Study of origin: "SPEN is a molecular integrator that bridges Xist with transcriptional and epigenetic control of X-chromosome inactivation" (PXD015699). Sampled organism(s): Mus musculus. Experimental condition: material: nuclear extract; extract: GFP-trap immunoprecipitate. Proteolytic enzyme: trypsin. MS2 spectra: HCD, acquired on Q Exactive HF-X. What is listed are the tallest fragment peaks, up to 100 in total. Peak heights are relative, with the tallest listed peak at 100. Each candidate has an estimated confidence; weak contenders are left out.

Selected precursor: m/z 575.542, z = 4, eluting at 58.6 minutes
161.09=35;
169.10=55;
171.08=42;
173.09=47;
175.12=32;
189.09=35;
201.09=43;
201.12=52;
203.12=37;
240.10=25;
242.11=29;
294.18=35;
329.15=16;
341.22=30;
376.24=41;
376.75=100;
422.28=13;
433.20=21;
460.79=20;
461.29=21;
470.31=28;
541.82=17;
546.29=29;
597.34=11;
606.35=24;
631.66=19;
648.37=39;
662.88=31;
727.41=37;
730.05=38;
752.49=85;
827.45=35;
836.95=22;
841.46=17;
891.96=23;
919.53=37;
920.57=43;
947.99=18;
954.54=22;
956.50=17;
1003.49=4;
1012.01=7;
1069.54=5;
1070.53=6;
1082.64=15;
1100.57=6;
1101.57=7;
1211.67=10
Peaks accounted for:
ion	m/z
a2	161.09
b2-H2O	171.08
b2	189.09
b3-H2O	242.11
y2	294.18
internal-AEQ	329.15
y3	422.28
y8^2	541.82
y9-H2O^2	597.34
y9^2	606.35
y10^2	662.88
y11^2	727.41
y13^2	827.45
y6	841.46
y14^2	891.96
y7	954.54
b17^2	1003.49
y16-NH3^2	1012.01
y8	1082.64
y9	1211.67
Suggested sequence: STAEQEAEELEKLQQYKFK
Confidence in the match: 99%
Runners-up: -
Modified residues: none
Theoretical neutral mass: 2298.1380 Da
Cleavages seen: 11 of 18
Protein: Targeting protein for Xklp2 (Tpx2, A2APB8)
Residues whose order the peaks leave open: S1-T2, A3-Q5, A7-E8, Q14-Y16, F18-K19